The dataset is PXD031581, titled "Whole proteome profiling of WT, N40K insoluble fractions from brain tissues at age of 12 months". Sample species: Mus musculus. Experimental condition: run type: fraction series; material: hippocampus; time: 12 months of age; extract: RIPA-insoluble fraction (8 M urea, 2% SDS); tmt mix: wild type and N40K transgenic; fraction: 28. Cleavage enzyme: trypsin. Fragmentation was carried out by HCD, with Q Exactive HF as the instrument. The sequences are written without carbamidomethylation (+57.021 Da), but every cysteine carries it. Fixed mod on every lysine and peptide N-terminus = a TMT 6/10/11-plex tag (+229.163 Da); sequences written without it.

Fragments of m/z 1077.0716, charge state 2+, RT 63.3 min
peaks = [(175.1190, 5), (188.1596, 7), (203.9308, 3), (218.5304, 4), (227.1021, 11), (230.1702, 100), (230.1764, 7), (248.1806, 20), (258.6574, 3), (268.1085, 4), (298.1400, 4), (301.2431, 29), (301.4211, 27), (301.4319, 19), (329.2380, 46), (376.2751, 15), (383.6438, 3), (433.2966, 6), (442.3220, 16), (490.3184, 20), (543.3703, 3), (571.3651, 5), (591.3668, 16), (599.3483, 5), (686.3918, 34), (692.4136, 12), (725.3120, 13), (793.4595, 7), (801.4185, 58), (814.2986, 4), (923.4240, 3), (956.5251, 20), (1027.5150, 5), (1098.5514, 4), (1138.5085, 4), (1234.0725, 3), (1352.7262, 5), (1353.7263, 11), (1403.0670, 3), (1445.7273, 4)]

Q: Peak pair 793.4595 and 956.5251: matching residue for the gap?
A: The separation is 163.0656, consistent with tyrosine (Y) at residue mass 163.0633.

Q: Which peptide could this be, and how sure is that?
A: VIEDDPEAVYTTTGGK (99%)

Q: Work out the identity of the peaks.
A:
227.1021 → internal PE
230.1702 → whole tag
298.1400 → internal PEA
301.2431 → a1
329.2380 → b1
376.2751 → y1
433.2966 → y2
442.3220 → b2
490.3184 → y3
543.3703 → a3
571.3651 → b3
591.3668 → y4
686.3918 → b4
692.4136 → y5
793.4595 → y6
801.4185 → b5
956.5251 → y7
1027.5150 → b7
1098.5514 → b8
1352.7262 → y11

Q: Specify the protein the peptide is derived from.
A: Ephrin type-A receptor 7 (Epha7, Q61772), residues 782 to 797.

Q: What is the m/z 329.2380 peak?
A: It is b1 at m/z 329.2380: the first residue (V), charge 1+.